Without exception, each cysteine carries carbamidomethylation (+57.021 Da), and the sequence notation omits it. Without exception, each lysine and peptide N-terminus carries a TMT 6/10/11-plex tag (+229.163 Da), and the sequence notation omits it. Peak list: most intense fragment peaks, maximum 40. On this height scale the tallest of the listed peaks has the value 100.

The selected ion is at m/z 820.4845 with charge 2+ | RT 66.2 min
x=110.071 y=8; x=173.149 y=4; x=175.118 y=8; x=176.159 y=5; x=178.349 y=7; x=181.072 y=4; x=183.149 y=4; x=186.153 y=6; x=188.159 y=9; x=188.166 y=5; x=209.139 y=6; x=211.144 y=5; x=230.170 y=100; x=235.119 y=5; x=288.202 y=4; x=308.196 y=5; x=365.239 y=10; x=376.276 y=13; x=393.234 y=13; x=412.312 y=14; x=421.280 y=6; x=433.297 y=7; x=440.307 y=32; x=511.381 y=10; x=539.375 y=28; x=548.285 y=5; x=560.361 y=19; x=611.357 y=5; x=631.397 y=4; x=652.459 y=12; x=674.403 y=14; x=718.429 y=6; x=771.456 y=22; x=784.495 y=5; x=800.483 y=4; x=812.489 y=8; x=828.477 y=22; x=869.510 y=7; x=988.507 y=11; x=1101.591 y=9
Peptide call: PLVLCGPPGSGK - very strong, 99%
Elemental formula: C68[13C]8H128N16[15N]2O19S | Theoretical neutral mass: 1638.9533 Da | Mass error: +0.7 ppm | Intensity explained: 67% | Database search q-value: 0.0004
Ions assigned: 230.170: intact tag; 376.276: y1; 412.312: a2; 433.297: y2; 440.307: b2; 511.381: a3; 539.375: b3; 652.459: b4; 674.403: y5; 771.456: y6; 784.495: a5; 812.489: b5; 828.477: y7; 869.510: b6; 988.507: y8; 1101.591: y9

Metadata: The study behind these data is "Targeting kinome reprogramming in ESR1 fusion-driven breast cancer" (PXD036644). Species listed for the study: Homo sapiens and Mus musculus. Recorded for this sample: material: patient-derived xenograft tumor; clinical group: ER-positive breast cancer; fraction: 04. The proteins had been digested by trypsin. The peptide ions were fragmented by HCD; the mass spectrometer was LTQ Orbitrap.